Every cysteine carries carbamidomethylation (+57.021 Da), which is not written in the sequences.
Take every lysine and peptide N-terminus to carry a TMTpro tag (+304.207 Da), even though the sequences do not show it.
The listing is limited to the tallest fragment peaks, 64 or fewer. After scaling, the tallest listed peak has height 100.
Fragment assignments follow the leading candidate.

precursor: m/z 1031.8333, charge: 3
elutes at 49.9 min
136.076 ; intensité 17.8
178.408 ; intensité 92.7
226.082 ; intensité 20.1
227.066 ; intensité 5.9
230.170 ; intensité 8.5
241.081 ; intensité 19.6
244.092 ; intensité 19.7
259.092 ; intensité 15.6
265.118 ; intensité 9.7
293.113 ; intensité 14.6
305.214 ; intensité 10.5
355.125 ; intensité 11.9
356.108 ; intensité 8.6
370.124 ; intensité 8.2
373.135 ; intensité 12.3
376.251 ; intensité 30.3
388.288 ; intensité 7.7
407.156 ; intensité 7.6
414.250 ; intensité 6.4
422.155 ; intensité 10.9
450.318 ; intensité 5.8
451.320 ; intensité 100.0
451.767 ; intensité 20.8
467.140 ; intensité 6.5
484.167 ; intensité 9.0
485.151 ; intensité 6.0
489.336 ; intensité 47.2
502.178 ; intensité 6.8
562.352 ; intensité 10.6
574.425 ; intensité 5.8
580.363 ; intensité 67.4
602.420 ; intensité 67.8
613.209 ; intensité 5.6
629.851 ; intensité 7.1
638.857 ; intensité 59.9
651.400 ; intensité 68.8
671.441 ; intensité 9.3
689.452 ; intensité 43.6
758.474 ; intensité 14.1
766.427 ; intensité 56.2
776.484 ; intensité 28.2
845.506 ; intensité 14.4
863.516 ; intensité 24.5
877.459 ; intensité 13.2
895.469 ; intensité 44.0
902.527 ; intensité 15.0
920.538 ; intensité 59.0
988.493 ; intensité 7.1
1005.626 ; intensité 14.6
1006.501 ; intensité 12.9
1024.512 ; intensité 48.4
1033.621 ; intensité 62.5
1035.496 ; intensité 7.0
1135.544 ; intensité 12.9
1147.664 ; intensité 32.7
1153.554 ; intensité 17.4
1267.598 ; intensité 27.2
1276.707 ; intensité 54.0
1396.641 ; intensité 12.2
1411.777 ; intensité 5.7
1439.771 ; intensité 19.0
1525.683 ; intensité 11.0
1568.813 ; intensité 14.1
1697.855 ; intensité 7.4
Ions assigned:
y1 +K: 451.320
y2 +E: 580.363
y3 +A: 651.400
y4 +D: 766.427
y5 +E: 895.469
y6 +E: 1024.512
y7 +E: 1153.554
y8 +N: 1267.598
y9 +E: 1396.641
y10 +E: 1525.683
b1 +A: 376.251
b2 +L: 489.336
b3 +L: 602.420
b4 +S: 689.452
b5 +S: 776.484
b6 +S: 863.516
b7 +G: 920.538
b8 +L: 1033.621
b9 +N: 1147.664
b10 +E: 1276.707
b11 +Y: 1439.771
b12 +E: 1568.813
b13 +E: 1697.855
y2-H2O: 562.352
y5-H2O: 877.459
y6-H2O: 1006.501
y7-H2O: 1135.544
b4-H2O: 671.441
b5-H2O: 758.474
b6-H2O: 845.506
b7-H2O: 902.527
a3: 574.425
a8: 1005.626
a11: 1411.777
internal NE-H2O: 226.082
internal EE-H2O: 241.081
internal NE: 244.092
internal EE: 259.092
internal EY-CO: 265.118
internal EY: 293.113
internal EEN-H2O: 355.125
internal EEN: 373.135
internal NEY: 407.156
internal EYE: 422.155
internal EEEN: 502.178
Y immonium: 136.076
whole tag: 305.214
Assignment: ALLSSSGLNEYEEENEEEDAEK, probability 0.99
Formula: C118[13C]14H207N27[15N]4O53
Protein: Sodium-dependent glucose transporter 1 (MFSD4B, Q5TF39)
Protein positions: 427-448
Observed mass: 3092.478 Da
Residues the ladder does not order: none

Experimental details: The biological material was derived from Homo sapiens. Enzyme: trypsin. MS2 spectra: HCD, acquired on Orbitrap Fusion Lumos.